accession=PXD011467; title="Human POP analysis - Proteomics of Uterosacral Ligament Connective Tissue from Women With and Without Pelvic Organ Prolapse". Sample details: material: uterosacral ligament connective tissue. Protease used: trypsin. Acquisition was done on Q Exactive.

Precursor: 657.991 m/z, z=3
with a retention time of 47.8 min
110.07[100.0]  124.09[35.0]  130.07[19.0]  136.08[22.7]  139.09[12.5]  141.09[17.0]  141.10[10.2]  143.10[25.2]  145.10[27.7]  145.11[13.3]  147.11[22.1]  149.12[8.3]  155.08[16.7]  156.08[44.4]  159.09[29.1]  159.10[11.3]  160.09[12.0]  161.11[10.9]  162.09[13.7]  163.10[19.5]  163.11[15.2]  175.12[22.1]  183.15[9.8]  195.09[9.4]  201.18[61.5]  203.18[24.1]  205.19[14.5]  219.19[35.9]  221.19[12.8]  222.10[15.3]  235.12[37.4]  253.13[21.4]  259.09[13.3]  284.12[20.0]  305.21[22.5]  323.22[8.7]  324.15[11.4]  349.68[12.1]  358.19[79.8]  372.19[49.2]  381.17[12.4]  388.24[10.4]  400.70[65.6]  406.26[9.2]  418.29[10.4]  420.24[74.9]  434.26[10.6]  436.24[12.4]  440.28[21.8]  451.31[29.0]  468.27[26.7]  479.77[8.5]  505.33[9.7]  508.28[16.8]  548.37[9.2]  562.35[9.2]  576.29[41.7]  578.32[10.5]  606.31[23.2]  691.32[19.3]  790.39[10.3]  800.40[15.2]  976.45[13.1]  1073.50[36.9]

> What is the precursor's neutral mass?
Taking the proton mass 1.00728 off the m/z and then multiplying by 3 gives 1970.951 Da.

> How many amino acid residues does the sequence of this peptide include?
Peptide length = 16 residues.

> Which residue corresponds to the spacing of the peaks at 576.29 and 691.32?
Gap: 115.03 | Match: aspartate (D) | Residue mass: 115.03

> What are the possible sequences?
{"(+304.21)-DWHGVPGQ(+0.98)VDAAMAGR": "95%"}

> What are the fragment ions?
110.07 [H immonium], 420.24 [b(1)], 400.70 [b(4)²⁺], 372.19 [b(3)²⁺], 576.29 [y(6)], 1073.50 [y(11)], 159.09 [W immonium], 606.31 [b(2)], 175.12 [y(1)], 253.13 [y(5)²⁺], 284.12 [internal-PGQ(+0.98)], 691.32 [y(7)], 800.40 [b(4)], 976.45 [y(10)], 381.17 [internal-WHG], 578.32 [a(2)], 790.39 [y(8)]

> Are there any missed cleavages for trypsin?
None.